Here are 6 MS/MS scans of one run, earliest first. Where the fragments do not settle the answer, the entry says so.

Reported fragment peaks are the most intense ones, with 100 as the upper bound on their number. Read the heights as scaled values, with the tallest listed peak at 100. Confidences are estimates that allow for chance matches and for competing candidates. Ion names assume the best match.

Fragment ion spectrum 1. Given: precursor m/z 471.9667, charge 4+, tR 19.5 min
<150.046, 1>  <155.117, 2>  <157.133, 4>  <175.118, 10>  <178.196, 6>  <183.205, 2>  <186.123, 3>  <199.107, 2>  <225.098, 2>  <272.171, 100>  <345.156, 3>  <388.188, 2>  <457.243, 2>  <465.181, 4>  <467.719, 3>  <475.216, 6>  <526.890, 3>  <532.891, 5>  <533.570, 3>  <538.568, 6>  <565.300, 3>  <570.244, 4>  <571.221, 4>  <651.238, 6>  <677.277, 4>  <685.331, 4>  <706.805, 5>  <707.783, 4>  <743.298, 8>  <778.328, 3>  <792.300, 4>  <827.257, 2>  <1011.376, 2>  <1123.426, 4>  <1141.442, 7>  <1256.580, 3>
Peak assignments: y1 (175.118) | y2 (272.171) | y13^2 (706.805) | b6 (685.331) | b10^2 (570.244) | b15^3 (538.568) | b13-NH3^2 (677.277) | internal GK (186.123) | internal ALC[Carbamidomethyl] (345.156)
Shortlist: {"KALC[Carbamidomethyl]PDHDSDSSGKDPR": "90%"}

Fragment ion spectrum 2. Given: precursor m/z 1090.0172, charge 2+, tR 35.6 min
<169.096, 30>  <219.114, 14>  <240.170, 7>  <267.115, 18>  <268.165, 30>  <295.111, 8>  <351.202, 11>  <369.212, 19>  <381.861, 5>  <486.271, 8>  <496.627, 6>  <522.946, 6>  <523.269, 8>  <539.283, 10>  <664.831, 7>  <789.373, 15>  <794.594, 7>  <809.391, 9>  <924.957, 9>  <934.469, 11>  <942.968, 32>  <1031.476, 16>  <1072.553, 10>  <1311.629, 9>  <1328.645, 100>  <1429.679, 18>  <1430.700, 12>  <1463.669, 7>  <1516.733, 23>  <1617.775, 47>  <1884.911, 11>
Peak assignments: y5 (523.269) | y7 (789.373) | y9 (1031.476) | y12 (1328.645) | y12^2 (664.831) | y13 (1429.679) | y14 (1516.733) | y15 (1617.775) | y15^2 (809.391) | y18^2 (942.968) | b2 (295.111) | y12-NH3 (1311.629) | a2 (267.115) | internal PA (169.096) | internal PAV (268.165) | internal PAVT (369.212)
Shortlist: {"YMPAVTSTPTVNQHETSTSK": "90%"}

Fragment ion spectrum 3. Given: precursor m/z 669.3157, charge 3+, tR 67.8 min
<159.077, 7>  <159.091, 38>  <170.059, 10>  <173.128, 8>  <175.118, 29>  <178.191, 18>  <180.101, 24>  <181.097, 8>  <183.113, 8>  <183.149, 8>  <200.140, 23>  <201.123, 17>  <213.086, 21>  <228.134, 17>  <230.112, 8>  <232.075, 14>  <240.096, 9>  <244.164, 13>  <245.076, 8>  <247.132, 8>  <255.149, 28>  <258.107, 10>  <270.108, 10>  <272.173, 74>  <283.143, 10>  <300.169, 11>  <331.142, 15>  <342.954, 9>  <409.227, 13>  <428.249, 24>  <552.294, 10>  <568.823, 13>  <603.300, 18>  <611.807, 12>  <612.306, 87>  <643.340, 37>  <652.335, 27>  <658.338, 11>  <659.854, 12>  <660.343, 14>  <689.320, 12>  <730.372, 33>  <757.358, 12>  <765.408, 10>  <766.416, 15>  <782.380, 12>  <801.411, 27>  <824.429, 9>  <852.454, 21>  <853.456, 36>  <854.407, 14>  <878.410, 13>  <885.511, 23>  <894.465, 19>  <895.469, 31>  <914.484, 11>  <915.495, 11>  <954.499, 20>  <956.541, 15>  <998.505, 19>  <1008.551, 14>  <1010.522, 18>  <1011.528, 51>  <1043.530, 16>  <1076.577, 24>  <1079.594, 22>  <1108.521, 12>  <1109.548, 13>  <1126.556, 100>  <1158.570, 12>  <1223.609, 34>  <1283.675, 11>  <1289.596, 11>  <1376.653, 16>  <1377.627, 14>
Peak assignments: y1 (175.118) | y2 (272.173) | y3 (409.227) | y5 (643.340) | y6 (730.372) | y7 (801.411) | y8 (914.484) | y9 (1043.530) | y10 (1158.570) | y11 (1289.596) | y12 (1376.653) | b2 (300.169) | y2-NH3 (255.149) | b5-H2O (612.306) | internal C[Carbamidomethyl]AV (331.142) | imm(W) (159.091) | y8 M+1 (915.495)
Shortlist: {"WLC[Carbamidomethyl]AVSMDELASPHHPR": "99%"}

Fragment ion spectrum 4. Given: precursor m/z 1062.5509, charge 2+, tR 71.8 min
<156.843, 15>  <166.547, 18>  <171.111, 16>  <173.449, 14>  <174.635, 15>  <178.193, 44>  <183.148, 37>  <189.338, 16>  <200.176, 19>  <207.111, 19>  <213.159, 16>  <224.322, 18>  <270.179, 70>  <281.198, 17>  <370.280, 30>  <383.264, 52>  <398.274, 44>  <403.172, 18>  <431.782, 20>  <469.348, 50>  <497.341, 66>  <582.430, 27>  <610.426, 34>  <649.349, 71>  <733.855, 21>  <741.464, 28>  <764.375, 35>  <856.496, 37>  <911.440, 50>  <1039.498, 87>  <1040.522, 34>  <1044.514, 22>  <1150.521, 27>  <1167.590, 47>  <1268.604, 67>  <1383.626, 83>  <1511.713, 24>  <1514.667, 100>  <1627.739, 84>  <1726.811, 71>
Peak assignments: y6 (649.349) | y7 (764.375) | y8 (911.440) | y10 (1039.498) | y12 (1268.604) | y13 (1383.626) | y14 (1514.667) | y15 (1627.739) | y16 (1726.811) | b4 (398.274) | b5 (497.341) | b6 (610.426) | b7 (741.464) | b8 (856.496) | y11-NH3 (1150.521) | b3-H2O (281.198) | a2 (200.176) | a4 (370.280) | a5 (469.348) | a6 (582.430) | internal VA (171.111) | internal VL (213.159) | internal VAV (270.179) | internal AVVL (383.264)
Shortlist: {"KVAVVLMDTQGAFDSQSTVK": "90%"}

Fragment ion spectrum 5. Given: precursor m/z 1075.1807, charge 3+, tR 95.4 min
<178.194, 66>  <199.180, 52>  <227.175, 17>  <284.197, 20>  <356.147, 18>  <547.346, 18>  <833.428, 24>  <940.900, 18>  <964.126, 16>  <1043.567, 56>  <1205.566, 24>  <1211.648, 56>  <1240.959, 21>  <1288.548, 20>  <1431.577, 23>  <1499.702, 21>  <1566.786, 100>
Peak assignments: y7 (833.428) | y9 (1043.567) | y11 (1211.648) | y14 (1566.786) | b2 (227.175) | b3 (284.197) | a2 (199.180) | internal PEE (356.147)
Shortlist: {"LLGSSEDLSSDSESHLPEEPAPLSPQQAFR": "60%"}

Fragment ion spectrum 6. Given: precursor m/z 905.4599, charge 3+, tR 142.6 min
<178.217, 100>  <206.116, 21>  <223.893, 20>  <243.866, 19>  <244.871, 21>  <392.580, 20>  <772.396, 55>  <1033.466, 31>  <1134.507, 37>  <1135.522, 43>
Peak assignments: y8 (772.396) | y10 (1033.466) | y11 (1134.507)
Shortlist: {"M[Oxidation]EELLLAPALLEQLTC[Carbamidomethyl]TPGSGELGR": "60%"}

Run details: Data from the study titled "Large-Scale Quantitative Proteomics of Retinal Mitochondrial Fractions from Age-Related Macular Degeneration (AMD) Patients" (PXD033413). The sample material stems from Homo sapiens. The sample: material: retinal pigment epithelium, organelle-enriched fraction; clinical group: no AMD (Minnesota Grading System stage 1). Protease for the digest: trypsin. The spectra were recorded on Orbitrap Fusion Lumos.